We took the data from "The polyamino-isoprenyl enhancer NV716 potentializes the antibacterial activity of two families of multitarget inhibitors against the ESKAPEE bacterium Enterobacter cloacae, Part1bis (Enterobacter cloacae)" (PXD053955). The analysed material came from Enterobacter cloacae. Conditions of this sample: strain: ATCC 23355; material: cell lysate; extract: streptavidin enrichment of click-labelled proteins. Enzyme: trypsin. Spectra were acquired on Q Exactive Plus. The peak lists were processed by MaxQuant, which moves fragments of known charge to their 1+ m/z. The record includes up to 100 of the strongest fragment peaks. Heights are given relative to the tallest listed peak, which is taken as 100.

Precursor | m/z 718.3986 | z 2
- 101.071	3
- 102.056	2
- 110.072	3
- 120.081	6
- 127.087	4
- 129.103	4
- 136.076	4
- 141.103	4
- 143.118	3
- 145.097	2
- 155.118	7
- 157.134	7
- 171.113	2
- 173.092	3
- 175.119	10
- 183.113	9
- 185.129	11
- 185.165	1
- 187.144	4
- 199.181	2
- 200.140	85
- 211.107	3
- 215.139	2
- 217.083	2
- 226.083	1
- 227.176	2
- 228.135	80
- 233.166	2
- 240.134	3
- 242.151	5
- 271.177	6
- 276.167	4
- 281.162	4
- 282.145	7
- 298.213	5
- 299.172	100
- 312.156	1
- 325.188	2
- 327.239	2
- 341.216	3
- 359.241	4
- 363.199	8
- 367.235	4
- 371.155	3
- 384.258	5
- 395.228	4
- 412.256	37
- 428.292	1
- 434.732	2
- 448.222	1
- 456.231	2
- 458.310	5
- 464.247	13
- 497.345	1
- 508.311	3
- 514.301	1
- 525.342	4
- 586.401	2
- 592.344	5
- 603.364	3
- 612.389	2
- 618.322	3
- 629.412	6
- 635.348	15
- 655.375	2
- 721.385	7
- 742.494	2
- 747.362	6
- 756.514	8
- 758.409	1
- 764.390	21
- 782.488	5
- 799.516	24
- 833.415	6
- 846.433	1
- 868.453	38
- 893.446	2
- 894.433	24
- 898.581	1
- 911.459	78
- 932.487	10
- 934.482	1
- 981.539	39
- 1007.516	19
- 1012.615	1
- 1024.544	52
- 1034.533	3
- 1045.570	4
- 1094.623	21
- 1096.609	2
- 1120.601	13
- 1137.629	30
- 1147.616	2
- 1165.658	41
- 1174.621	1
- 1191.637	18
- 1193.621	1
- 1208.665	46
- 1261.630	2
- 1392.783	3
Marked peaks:
E immonium	102.06
F immonium	120.08
int IA-CO	157.13
y1	175.12
int IA	185.13
int LI-CO	199.18
a2	200.14
b2-NH3	211.11
int LI	227.18
b2	228.14
a3	271.18
y2	276.17
b3-H2O	281.16
b3-NH3	282.15
int IAL	298.21
b3	299.17
y3	363.20
b4-NH3	395.23
b4	412.26
int FEK(+43.01)	448.22
y7 2+	456.23
y4	464.25
a5	497.35
b5-NH3	508.31
b5	525.34
y5-NH3	618.32
y5	635.35
y6-NH3	747.36
y6	764.39
y7-H2O	893.45
y7-NH3	894.43
y7	911.46
y8-NH3	1007.52
y8	1024.54
y9-NH3	1120.60
y9	1137.63
y10-NH3	1191.64
y10	1208.67
Putative peptide: NIALIFEK(+43.01)TSTR [90%]
Modifications: carbamylation on K8; Theoretical neutral mass: 1434.7831 Da; Bonds covered: 10 of 11; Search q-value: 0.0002; Stretches of unproven order: N1-I2